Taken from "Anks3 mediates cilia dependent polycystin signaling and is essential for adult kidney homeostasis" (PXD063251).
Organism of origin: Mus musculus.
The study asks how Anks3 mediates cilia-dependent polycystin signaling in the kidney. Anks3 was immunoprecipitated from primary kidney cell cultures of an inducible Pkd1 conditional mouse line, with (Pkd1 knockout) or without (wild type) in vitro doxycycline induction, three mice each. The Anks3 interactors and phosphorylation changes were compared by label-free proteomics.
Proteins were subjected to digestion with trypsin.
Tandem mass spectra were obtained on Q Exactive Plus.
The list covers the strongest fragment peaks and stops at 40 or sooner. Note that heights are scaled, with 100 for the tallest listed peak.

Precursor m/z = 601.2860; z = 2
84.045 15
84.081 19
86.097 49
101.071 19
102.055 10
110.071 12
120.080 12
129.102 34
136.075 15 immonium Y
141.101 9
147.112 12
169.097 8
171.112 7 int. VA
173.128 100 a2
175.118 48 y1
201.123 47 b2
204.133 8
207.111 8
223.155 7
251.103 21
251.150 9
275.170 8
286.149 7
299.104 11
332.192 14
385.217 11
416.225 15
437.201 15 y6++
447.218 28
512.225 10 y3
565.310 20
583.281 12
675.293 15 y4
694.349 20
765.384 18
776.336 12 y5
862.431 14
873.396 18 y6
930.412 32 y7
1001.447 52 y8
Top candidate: TVAGPTYYC[Propionamide]R (75%)